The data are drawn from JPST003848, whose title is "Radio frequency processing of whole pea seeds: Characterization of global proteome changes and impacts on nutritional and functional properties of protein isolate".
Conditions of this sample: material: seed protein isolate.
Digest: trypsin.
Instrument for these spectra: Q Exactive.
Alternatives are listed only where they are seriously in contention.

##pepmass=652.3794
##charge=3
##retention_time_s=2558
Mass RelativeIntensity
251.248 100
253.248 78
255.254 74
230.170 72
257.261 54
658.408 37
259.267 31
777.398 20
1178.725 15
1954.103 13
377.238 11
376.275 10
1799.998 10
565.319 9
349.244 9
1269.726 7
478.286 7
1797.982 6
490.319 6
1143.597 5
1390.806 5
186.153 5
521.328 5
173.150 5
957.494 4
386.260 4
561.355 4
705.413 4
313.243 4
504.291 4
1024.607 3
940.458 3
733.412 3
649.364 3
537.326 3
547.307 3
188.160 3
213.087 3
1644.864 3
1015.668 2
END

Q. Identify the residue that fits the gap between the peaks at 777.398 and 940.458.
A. Here the gap is 163.060, a match for tyrosine (Y) with its residue mass of 163.063.

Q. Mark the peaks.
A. y1 = 376.275 | y2 = 490.319 | y3 = 561.355 | y4 = 658.408 | y5 = 1015.668 | y6 = 1178.725 | y8 = 1390.806 | b1 = 377.238 | b2 = 478.286 | b3 = 565.319 | b5 = 777.398 | b6 = 940.458 | b7++ = 649.364 | b9++ = 733.412 | b3-H2O = 547.307 | a1 = 349.244 | a3 = 537.326 | whole tag = 230.170

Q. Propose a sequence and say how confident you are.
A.
1. (tmt)-FTSPDYK(tmt)PANK(tmt)	99%

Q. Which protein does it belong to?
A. NADPH-dependent aldehyde reductase 1 (KIW84_030484, A0A9D4XPH4, Pisum sativum), residues 29 to 39.

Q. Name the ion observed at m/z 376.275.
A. The identity of the m/z 376.275 peak is y1: the last residue (K), charge 1+.

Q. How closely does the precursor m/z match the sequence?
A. With a calculated m/z of 652.3784, the error comes to +1.6 ppm.

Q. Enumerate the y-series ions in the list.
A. y1, y2, y3, y4, y5, y6 and y8.